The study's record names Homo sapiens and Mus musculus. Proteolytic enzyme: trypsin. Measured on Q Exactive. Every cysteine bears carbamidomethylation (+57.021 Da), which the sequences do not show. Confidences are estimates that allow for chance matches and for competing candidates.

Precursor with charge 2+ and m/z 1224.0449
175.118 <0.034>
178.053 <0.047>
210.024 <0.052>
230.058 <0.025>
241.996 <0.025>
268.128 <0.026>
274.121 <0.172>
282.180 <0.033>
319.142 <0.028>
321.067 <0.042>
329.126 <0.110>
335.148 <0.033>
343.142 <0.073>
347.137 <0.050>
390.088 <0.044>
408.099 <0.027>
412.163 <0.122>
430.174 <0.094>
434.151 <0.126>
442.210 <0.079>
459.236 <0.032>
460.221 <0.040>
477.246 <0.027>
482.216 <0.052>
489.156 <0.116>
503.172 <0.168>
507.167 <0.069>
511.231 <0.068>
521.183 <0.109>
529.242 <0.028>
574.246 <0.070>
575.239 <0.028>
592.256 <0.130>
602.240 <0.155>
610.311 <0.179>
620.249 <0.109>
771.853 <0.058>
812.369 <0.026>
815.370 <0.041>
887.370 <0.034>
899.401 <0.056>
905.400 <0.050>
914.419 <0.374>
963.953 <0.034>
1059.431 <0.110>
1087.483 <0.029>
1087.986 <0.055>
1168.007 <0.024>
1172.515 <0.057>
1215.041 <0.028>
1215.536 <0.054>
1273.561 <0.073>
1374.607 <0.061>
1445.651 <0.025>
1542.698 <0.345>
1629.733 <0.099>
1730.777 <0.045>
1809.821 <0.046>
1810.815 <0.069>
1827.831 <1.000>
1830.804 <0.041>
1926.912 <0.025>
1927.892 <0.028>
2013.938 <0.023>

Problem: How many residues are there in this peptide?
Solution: Residue count: 21.

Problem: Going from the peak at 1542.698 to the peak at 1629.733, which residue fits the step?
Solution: A difference of 87.035 is observed; it matches serine (S), residue mass 87.032.

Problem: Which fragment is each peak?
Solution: [(175.118, "y1 +R"), (335.148, "y2 +C"), (482.216, "y3 +F"), (610.311, "y4 +K"), (812.369, "y6 +SD"), (899.401, "y7 +S"), (1059.431, "y8 +C"), (1172.515, "y9 +I"), (1273.561, "y10 +T"), (1374.607, "y11 +T"), (1445.651, "y12 +A"), (1542.698, "y13 +P"), (771.853, "y13²⁺"), (1629.733, "y14 +S"), (815.370, "y14²⁺"), (1730.777, "y15 +T"), (1827.831, "y16 +P"), (914.419, "y16²⁺"), (1926.912, "y17 +V"), (963.953, "y17²⁺"), (2013.938, "y18 +S"), (1087.483, "y19²⁺ +C"), (274.121, "b2 +LC"), (434.151, "b3 +C"), (521.183, "b4 +S"), (620.249, "b5 +V"), (1809.821, "y16-H2O"), (1810.815, "y16-NH3"), (503.172, "b4-H2O"), (602.240, "b5-H2O"), (887.370, "b8-H2O"), (592.256, "a5"), (1215.041, "parent-H2O²⁺"), (1215.536, "parent-NH3²⁺"), (321.067, "internal CC"), (329.126, "internal CSV-H2O"), (347.137, "internal CSV"), (390.088, "internal CCS-H2O"), (408.099, "internal CCS"), (507.167, "internal CCSV"), (1087.986, "y19²⁺+i")]

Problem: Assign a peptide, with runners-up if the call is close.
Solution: LCCSVPTSPATTICSSDKFCR 0.99

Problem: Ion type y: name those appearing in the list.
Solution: y1, y2, y3, y4, y6, y7, y8, y9, y10, y11, y12, y13, y14, y15, y16, y17, y18 and y19.